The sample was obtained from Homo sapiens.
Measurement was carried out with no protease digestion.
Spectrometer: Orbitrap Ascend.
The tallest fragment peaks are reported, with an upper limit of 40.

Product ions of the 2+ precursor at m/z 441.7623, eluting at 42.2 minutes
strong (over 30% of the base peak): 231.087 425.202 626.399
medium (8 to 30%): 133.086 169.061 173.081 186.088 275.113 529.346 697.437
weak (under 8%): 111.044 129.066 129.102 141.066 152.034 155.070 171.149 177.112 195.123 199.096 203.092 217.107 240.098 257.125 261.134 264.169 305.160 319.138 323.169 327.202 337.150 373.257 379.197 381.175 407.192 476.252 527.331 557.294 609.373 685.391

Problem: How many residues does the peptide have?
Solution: Its length is 9 residues.

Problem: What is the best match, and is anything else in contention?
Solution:
  GQAPGVVRV - very high, 99%

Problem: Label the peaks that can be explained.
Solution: 169.06 b2-NH3 | 186.09 b2 | 240.10 b3-NH3 | 257.13 b3 | 337.15 b4-NH3 | 373.26 y3 | 529.35 y5 | 609.37 y6-NH3 | 626.40 y6 | 697.44 y7

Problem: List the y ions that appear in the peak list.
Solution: y3, y5, y6 and y7.

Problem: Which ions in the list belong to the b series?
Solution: b2 and b3.